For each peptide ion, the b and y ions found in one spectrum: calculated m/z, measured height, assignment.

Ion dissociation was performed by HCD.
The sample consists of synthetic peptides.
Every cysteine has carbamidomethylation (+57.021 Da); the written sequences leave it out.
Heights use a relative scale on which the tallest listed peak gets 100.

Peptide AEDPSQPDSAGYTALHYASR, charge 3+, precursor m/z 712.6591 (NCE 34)
175.12 10 y1
201.09 20 b2
262.15 2 y2
316.11 15 b3
333.19 13 y3
373.70 2 y6++
413.17 2 b4
459.74 6 y8++
496.25 33 y4
500.20 2 b5
541.27 6 y9++
569.79 16 y10++
605.30 6 y11++
628.26 6 b6
633.31 42 y5
648.82 18 y12++
706.33 12 y13++
746.39 26 y6
754.86 100 y14++
817.43 27 y7
862.41 2 y16++
910.93 5 y17++
918.48 49 y8
1081.54 17 y9
1138.56 45 y10
1209.60 12 y11
1296.63 17 y12
1411.66 9 y13
1508.71 26 y14

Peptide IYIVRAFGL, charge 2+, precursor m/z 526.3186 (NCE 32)
132.10 3 y1
189.12 4 y2
277.15 22 b2
390.24 2 b3
563.33 8 y5
645.41 2 b5
662.40 37 y6
716.45 2 b6
775.48 100 y7
863.51 3 b7
920.54 3 b8
938.55 37 y8

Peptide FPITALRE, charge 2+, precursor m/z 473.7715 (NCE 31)
245.13 14 b2
304.16 1 y2
400.24 34 y7++
417.25 5 y3
488.28 14 y4
589.33 100 y5
702.41 66 y6
799.47 25 y7

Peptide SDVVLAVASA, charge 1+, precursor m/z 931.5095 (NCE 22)
302.13 9 b3
401.20 7 b4
418.23 6 y5
514.29 18 b5
531.31 8 y6
585.32 71 b6
684.39 98 b7
755.43 100 b8
842.46 54 b9

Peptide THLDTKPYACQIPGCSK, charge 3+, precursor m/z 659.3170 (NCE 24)
239.11 90 b2
352.20 20 b3
548.25 70 y5
640.79 20 y11++
658.31 30 b11++
661.33 10 y6
714.85 30 b12++
755.36 20 y13++
812.88 30 y14++
869.42 100 y15++

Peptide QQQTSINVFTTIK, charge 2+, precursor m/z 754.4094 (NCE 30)
147.11 29 y1
257.12 49 b2
260.20 24 y2
361.24 32 y3
385.18 12 b3
462.29 51 y4
486.23 1 b4
562.32 1 y10++
573.26 1 b5
609.36 75 y5
686.35 1 b6
708.43 30 y6
800.39 1 b7
822.47 100 y7
899.46 2 b8
935.56 55 y8
1022.59 94 y9
1123.64 89 y10
1251.69 55 y11

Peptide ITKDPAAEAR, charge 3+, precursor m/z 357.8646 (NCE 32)
175.12 23 y1
215.14 3 b2
229.63 4 b4++
246.16 54 y2
278.16 2 b5++
307.67 7 y6++
343.23 1 b3
375.20 24 y3
446.24 54 y4
458.26 18 b4
517.27 17 y5
555.31 4 b5
614.33 100 y6
626.35 2 b6
729.35 24 y7

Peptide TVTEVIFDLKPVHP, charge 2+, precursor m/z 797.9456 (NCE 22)
116.07 10 y1
201.12 6 b2
253.13 13 y2
302.17 5 b3
352.20 9 y3
431.21 18 b4
449.25 40 y4
530.28 24 b5
577.35 11 y5
582.84 7 y10++
643.37 13 b6
690.43 11 y6
697.89 31 y12++
740.41 100 b13++
805.46 15 y7
905.46 13 b8
952.53 36 y8
1018.55 8 b9
1065.61 24 y9
1164.68 7 y10
1243.69 8 b11